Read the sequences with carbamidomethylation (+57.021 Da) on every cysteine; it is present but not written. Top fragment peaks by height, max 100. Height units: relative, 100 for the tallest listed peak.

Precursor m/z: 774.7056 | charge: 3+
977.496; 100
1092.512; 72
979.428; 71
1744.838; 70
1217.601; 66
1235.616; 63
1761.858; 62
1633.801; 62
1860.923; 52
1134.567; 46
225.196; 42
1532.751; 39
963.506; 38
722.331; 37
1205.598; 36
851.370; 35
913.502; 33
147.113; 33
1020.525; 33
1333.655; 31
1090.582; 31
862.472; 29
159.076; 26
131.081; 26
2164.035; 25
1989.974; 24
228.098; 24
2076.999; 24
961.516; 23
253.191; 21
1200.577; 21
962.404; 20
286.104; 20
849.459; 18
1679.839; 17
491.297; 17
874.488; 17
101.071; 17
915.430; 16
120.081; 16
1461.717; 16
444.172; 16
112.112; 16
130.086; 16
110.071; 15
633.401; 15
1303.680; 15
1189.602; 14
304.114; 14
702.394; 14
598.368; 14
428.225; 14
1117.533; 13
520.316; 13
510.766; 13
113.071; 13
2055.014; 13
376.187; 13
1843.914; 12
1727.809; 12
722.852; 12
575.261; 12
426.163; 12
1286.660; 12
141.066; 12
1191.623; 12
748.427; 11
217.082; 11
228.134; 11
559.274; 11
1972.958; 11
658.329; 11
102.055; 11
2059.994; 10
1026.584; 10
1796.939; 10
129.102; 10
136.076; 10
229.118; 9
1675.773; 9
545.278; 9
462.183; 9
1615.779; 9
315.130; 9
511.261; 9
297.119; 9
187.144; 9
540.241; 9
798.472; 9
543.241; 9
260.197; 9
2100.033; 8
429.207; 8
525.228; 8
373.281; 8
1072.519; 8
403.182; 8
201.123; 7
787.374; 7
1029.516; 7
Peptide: GTSSEVQTAQQLIQEFM[Oxidation]GSHK [confident]
Monoisotopic mass: 2321.0958 Da
Bond coverage: 17 of 20
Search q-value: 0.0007
Peaks accounted for:
101.071,imm Q
102.055,imm E
110.071,imm H
120.081,imm F
129.102,y1-H2O
130.086,y1-NH3
131.081,a2
141.066,b2-H2O
147.113,y1
159.076,b2
201.123,int EV-CO
217.082,int SE
228.098,b3-H2O
228.134,int VQ
229.118,int EV
286.104,int SSE-H2O
304.114,int SSE
315.130,b4-H2O
403.182,int SSEV
428.225,y4
429.207,int QTAQ
444.172,b5-H2O
462.183,b5
511.261,y5-CH4SO
543.241,b6-H2O
575.261,y5
658.329,y11-H2O^2
722.331,y6
722.852,y12-NH3^2
787.374,y7-CH4SO
851.370,y7
915.430,y8-CH4SO
962.404,y8-NH3
979.428,y8
1092.512,y9
1205.598,y10
1333.655,y11
1461.717,y12
1532.751,y13
1615.779,y14-H2O
1633.801,y14
1744.838,y15-NH3
1761.858,y15
1796.939,y16-CH4SO
1843.914,y16-NH3
1860.923,y16
1972.958,y17-NH3
1989.974,y17
2076.999,y18
2100.033,y19-CH4SO
2164.035,y19

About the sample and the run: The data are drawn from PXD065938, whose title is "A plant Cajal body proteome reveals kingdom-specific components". Source organism: Nicotiana benthamiana. Digestion was done with trypsin. These are deconvoluted peaks, so an ion of higher charge, the precursor included, can appear at its 1+ m/z.